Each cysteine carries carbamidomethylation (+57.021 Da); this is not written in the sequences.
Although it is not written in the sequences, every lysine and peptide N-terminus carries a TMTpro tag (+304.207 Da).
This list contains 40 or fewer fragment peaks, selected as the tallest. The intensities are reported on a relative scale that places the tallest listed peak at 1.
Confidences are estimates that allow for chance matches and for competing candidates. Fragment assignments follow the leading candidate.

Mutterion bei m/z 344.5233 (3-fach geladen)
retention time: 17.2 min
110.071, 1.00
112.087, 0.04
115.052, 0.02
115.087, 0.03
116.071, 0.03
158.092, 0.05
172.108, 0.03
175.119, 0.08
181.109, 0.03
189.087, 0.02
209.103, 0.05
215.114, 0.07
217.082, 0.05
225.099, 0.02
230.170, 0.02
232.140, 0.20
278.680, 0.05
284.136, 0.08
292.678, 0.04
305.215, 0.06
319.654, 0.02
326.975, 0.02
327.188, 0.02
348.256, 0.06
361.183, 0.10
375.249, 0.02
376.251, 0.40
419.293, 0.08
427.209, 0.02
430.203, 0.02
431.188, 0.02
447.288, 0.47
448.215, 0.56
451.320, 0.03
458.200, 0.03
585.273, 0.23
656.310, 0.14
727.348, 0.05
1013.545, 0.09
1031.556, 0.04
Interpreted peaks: 110.071: H immonium | 112.087: R-NH3 immonium | 158.092: y1-NH3 | 175.119: y1 | 181.109: int. AH-CO | 189.087: int. SE-CO | 209.103: int. AH | 215.114: y2-NH3 | 217.082: int. SE | 225.099: int. HS | 232.140: y2 | 284.136: y5-H2O^2 | 292.678: b3^2 | 305.215: intact tag | 319.654: y6-H2O^2 | 327.188: b4-H2O^2 | 348.256: a1 | 361.183: y3 | 376.251: b1 | 419.293: a2 | 430.203: y4-H2O | 431.188: y4-NH3 | 447.288: b2 | 448.215: y4 | 585.273: y5 | 656.310: y6 | 1031.556: precursor
Call: AAHSEGR
ID confidence: almost certain
Alternative assignments: none in contention
PTMs: only the fixed ones | Precursor mass error: +0.0 ppm | Cleavages seen: 6 of 6 | Species: Rattus norvegicus

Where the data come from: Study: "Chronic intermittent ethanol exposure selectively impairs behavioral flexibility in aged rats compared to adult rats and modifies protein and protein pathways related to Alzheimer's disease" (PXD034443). Sample species: Rattus norvegicus. Conditions of this sample: material: hippocampus; time: aged (70 weeks old at start); tmt mix: ethanol gavage and water gavage rats; fraction: 12. Protein cleavage by trypsin. Measured on Q Exactive HF.